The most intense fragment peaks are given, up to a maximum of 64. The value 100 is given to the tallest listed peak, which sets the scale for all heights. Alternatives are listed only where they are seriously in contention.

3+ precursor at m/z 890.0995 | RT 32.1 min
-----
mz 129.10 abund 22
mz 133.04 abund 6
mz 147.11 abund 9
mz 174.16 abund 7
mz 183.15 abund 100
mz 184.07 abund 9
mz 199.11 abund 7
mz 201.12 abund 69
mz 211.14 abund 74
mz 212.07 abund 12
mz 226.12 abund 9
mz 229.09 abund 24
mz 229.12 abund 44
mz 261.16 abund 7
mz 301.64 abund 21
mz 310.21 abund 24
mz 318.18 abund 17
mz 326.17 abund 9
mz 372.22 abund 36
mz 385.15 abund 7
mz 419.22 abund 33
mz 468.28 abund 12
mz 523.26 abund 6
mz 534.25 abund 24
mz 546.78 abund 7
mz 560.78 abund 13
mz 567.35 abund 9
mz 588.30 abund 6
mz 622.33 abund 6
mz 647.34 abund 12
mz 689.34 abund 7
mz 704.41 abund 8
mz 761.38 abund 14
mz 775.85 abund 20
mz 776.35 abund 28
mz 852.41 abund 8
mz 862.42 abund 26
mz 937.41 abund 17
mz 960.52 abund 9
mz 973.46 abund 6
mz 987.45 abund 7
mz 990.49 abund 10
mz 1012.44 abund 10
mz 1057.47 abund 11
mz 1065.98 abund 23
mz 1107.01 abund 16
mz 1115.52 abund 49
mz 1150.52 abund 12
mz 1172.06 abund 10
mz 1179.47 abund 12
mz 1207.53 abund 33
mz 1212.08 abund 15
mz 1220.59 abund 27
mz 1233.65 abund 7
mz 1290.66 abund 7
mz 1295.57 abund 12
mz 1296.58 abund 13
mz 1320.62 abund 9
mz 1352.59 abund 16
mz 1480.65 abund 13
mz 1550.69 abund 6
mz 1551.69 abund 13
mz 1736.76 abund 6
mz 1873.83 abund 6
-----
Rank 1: VEPIVSAVHQQC(+57.02)LGC(+57.02)QTNLDTGNK
Assignment confidence: very high, 99%
Competing matches: none
Elemental formula: C110H182N34O39S2; Calculated mass: 2667.2745 Da; Share of listed intensity explained: 69%; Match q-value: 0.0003; Species: Xenopus laevis; Measured neutral mass: 2667.277 Da
Annotation: 129.10 is y1-H2O+, 133.04 is imm C(cam), 147.11 is y1+, 183.15 is int(PI-CO), 201.12 is a2+, 211.14 is int(PI), 229.12 is b2+, 261.16 is y2+, 310.21 is int(PIV), 318.18 is y3+, 326.17 is b3+, 419.22 is y4+, 468.28 is int(PIVSA), 534.25 is y5+, 567.35 is int(PIVSAV), 647.34 is y6+, 761.38 is y7+, 862.42 is y8+, 937.41 is y16++, 973.46 is y9-NH3+, 990.49 is y9+, 1057.47 is y19-NH3++, 1065.98 is y19++, 1107.01 is y20-NH3++, 1115.52 is y20++, 1150.52 is y10+, 1172.06 is y21++, 1207.53 is y11+, 1212.08 is y22-NH3++, 1220.59 is y22++, 1320.62 is y12+, 1480.65 is y13+, 1736.76 is y15+, 1873.83 is y16+

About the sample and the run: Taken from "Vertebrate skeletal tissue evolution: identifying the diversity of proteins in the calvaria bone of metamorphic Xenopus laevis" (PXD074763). Origin (species): Xenopus laevis. The sample: material: calvaria bone (frontoparietal); time: stage NF60 (metamorphic tadpole). Protease for the digest: trypsin. Acquisition details: instrument Q Exactive HF-X, fragmentation HCD.